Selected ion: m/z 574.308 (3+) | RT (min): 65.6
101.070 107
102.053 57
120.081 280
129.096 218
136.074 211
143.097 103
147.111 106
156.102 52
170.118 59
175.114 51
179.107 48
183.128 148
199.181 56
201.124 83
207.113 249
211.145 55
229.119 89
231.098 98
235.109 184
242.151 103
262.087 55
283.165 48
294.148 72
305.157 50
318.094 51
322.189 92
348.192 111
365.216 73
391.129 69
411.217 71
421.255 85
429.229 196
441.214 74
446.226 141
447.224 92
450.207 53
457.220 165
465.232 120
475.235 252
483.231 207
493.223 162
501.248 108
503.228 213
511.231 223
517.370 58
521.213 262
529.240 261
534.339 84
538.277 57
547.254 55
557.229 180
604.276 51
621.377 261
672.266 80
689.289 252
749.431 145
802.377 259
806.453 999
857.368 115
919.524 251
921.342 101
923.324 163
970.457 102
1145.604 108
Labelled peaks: 322.189 y2 +FR | 421.255 y3 +V | 534.339 y4 +I | 621.377 y5 +S | 749.431 y6 +Q | 806.453 y7 +G | 919.524 y8 +L | 262.087 b2 +M(+15.99)N | 391.129 b3 +E | 689.289 b6 +ALN | 802.377 b7 +L | 305.157 y2-NH3 | 557.229 b5-H2O | 672.266 b6-NH3 | 101.070 Q immonium | 120.081 F immonium
Top hit: M(+15.99)NEALNLLGQSIVFR [0.99]
Elemental formula: C75H125N21O23S | Calculated mass: 1719.8978 Da | Share of listed intensity explained: 36% | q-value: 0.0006 | Residues whose order the peaks leave open: M1-N2, A4-N6, F14-R15

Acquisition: Cleavage enzyme: trypsin.